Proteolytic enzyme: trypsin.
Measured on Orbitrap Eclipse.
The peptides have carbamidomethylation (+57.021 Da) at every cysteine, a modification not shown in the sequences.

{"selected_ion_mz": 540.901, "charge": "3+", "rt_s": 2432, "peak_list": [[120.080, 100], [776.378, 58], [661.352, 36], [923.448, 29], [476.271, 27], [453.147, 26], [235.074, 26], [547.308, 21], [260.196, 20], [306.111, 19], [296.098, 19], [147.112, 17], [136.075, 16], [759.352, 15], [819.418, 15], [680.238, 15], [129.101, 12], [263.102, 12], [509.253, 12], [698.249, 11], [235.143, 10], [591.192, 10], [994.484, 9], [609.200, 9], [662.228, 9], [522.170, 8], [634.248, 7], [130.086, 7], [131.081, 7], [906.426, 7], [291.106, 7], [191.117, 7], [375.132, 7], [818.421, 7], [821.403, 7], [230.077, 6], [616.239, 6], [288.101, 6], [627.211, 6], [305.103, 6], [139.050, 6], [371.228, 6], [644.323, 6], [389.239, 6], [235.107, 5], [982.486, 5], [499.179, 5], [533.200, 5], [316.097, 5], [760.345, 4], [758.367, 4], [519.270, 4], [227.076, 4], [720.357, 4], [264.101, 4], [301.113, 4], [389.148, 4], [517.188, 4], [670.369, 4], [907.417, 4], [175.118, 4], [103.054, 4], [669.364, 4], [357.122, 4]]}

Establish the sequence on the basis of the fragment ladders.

The 3+ precursor at m/z 540.901 corresponds to a neutral mass of 1619.681 Da.

y series from the C-terminal end, starting value H2O + H+ (19.018):
y1 147.112: +128.094 = K
y2 260.196: +113.084 = L/I
y3 389.239: +129.043 = E
y4 476.271: +87.032 = S
y5 547.308: +71.037 = A
y6 661.352: +114.044 = N
y7 776.378: +115.026 = D
y8 923.448: +147.070 = F
y9 994.484: +71.036 = A
Remaining mass between the last y ion and MH+: 626.20 = a stretch that the mass alone does not identify

b ions, from the N-terminus, starting at a proton (1.007):
b2 235.074: +234.067 = maybe M(+15.99) + S; order not shown
b3 306.111: +71.037 = A
b4 453.147: +147.036 = M(+15.99)
b6 627.211: +174.064 = perhaps S + S
b7 698.249: +71.038 = A

The steps fix [gap 234.067]AM(ox)[gap 174.064]AFDNASELK, where a mass stands for residues that they leave open. I and L are not distinguished.

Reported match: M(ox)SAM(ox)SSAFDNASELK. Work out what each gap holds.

234.067 Da is M(ox)S, whose residues add up to 234.067.
174.064 Da is SS, whose residues add up to 174.064.
Peptide mass: 1619.681 Da (calculated).

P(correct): 0.99
Peak identities: imm(F) 120.080 | y7 776.378 | y6 661.352 | y8 923.448 | y4 476.271 | b4 453.147 | b2 235.074 | y5 547.308 | y2 260.196 | b3 306.111 | y1 147.112 | y7-NH3 759.352 | b7-H2O 680.238 | y1-H2O 129.101 | int(FD) 263.102 | b7 698.249 | y9 994.484 | b6-H2O 609.200 | b5-H2O 522.170 | b7-CH4SO 634.248 | y1-NH3 130.086 | y8-NH3 906.426 | int(DN) 230.077 | b3-H2O 288.101 | b6 627.211 | y3-H2O 371.228 | y6-NH3 644.323 | y3 389.239 | int(FD-CO) 235.107 | y7-H2O 758.367 | int(DNA) 301.113 | b4-CH4SO 389.148